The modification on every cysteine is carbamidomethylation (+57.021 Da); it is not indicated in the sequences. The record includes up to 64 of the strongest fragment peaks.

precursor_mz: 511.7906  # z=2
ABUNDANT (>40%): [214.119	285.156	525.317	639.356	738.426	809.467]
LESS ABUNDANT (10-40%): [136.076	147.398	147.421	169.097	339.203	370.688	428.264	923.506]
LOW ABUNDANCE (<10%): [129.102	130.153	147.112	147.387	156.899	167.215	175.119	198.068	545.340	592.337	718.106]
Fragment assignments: 175.119 is y1, 214.119 is b2, 285.156 is b3, 428.264 is y4, 525.317 is y5, 639.356 is y6, 738.426 is y7, 809.467 is y8, 923.506 is y9
ID: VNAVNPGPVR
How sure: 99%
PTMs: none; Monoisotopic mass: 1021.5669 Da; Error: -0.2 ppm; Backbone bonds with an ion: 7 of 9; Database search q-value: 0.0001; Neutral mass: 1021.567 Da; Order not fixed by the main ion series: G7-V9

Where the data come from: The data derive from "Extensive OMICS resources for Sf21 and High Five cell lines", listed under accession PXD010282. The study's record names Spodoptera frugiperda and Trichoplusia ni. Sample details: strain: High Five; material: cells; extract: tryptic peptides, high pH reversed-phase prefractionated; method: MaxQuant Andromeda peak list, HCD FTMS. Protein cleavage by trypsin. These are deconvoluted peaks, so an ion of higher charge, the precursor included, can appear at its 1+ m/z.